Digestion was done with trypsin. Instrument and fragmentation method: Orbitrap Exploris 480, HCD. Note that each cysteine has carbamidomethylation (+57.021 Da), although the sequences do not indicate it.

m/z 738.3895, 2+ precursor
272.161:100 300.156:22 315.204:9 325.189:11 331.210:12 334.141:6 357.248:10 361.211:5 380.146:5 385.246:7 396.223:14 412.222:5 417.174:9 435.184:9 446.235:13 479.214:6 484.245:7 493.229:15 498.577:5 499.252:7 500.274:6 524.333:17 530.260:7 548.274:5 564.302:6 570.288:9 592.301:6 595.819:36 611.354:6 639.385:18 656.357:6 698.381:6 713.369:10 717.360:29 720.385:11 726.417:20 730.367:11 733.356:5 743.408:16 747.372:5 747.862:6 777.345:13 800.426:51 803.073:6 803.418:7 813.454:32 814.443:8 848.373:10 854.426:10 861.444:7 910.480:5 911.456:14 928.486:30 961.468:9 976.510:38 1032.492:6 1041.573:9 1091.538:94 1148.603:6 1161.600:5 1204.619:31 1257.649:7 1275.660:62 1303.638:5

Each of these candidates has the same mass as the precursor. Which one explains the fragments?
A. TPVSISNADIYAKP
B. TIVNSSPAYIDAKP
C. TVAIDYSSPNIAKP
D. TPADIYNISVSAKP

Answer C: TVAIDYSSPNIAKP.

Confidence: 0.99
Marked peaks:
272.161 → b3
300.156 → int. AID
315.204 → y3
325.189 → int. PNI
357.248 → a4
385.246 → b4
396.223 → int. PNIA
412.222 → int. SPNI
479.214 → int. IDYS
500.274 → b5
639.385 → y6
726.417 → y7
813.454 → y8
976.510 → y9
1091.538 → y10
1161.600 → b11
1204.619 → y11
1257.649 → y12-H2O
1275.660 → y12